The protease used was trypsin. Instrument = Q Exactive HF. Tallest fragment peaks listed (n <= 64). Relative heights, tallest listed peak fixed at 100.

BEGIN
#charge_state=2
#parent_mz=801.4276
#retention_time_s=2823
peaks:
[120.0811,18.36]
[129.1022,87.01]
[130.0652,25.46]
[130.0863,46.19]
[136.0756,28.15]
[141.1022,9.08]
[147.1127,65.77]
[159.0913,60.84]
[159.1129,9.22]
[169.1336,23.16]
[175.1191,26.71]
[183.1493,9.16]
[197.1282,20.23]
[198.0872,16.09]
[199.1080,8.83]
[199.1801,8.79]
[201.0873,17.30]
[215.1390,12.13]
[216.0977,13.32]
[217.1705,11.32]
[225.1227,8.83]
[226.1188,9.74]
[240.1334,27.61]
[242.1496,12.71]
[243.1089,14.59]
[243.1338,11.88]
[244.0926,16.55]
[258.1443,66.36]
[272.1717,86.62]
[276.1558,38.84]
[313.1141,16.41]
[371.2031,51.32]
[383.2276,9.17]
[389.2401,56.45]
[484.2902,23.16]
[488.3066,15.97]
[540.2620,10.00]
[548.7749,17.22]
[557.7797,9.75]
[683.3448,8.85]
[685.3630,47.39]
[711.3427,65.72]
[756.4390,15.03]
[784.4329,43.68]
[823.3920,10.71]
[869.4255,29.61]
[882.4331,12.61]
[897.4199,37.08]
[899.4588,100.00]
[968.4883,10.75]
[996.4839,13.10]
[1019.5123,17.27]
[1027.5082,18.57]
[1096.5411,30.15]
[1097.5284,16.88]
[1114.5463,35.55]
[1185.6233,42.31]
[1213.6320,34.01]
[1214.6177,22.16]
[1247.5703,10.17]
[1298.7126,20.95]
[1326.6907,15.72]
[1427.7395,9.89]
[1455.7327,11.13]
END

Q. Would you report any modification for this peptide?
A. Modifications to report: none.

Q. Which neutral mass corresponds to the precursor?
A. 1600.841 Da = 2 × (m/z − 1.00728).

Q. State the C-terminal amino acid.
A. The residue is lysine (K).

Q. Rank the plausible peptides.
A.
1. RVDISNVDQSVLEK	0.99

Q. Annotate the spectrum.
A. 899.4588 [b8], 129.1022 [y1-H2O], 258.1443 [y2-H2O], 147.1127 [y1], 389.2401 [y3], 371.2031 [b3], 685.3630 [b6], 130.0863 [y1-NH3], 784.4329 [b7], 1185.6233 [a11], 276.1558 [y2], 1114.5463 [b10], 1213.6320 [b11], 1096.5411 [b10-H2O], 484.2902 [b4], 1214.6177 [y11-NH3], 1298.7126 [a12], 1027.5082 [b9], 548.7749 [b10-H2O++], 1097.5284 [b10-NH3], 244.0926 [internal-DQ], 198.0872 [internal-QS-H2O], 488.3066 [y4], 1326.6907 [b12], 756.4390 [a7], 216.0977 [internal-QS], 882.4331 [b8-NH3], 215.1390 [internal-LE-CO], 243.1338 [internal-LE], 1455.7327 [b13], 1427.7395 [y13-H2O], 557.7797 [b10++], 225.1227 [internal-LE-H2O]

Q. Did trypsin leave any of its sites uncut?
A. 1, located after R1.

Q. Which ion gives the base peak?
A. The annotation at m/z 899.4588 is b8, which stands for the first 8 residues (RVDISNVD), charge 1+.

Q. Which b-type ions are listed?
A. b3, b4, b6, b7, b8, b9, b10, b11, b12 and b13.